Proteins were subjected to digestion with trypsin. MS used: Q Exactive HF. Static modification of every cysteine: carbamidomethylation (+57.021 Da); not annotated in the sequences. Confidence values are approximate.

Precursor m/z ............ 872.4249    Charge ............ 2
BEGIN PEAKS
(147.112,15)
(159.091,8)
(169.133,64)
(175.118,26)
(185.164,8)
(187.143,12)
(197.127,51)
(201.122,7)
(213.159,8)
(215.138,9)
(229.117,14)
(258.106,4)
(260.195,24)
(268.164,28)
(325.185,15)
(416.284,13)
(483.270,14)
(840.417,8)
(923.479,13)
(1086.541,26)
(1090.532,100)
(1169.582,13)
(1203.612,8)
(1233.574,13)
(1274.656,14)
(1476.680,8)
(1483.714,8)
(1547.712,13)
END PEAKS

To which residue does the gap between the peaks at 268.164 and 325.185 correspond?
The spacing comes out at 57.021. That corresponds to glycine (G), residue mass 57.021.

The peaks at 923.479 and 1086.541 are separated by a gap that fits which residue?
Subtraction gives 163.062, which matches the residue mass of tyrosine (Y) (163.063).

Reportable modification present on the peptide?
Yes, namely oxidation on M6.

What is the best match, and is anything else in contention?
PVAGWM[Oxidation]YTNYEGVLK 99%

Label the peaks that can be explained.
147.112 = y1, 159.091 = imm W, 169.133 = a2, 185.164 = VL-CO internal, 197.127 = b2, 213.159 = VL internal, 260.195 = y2, 268.164 = b3, 325.185 = b4, 416.284 = y4, 840.417 = parent-CH4SO++, 923.479 = y8, 1086.541 = y9, 1169.582 = y10-CH4SO, 1233.574 = y10, 1476.680 = y12, 1483.714 = y13-CH4SO, 1547.712 = y13

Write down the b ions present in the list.
b2, b3 and b4.

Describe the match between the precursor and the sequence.
+0.8 ppm, based on a calculated m/z of 872.4242.

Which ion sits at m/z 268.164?
m/z 268.164 corresponds to b3, i.e. the first 3 residues (PVA), charge 1+.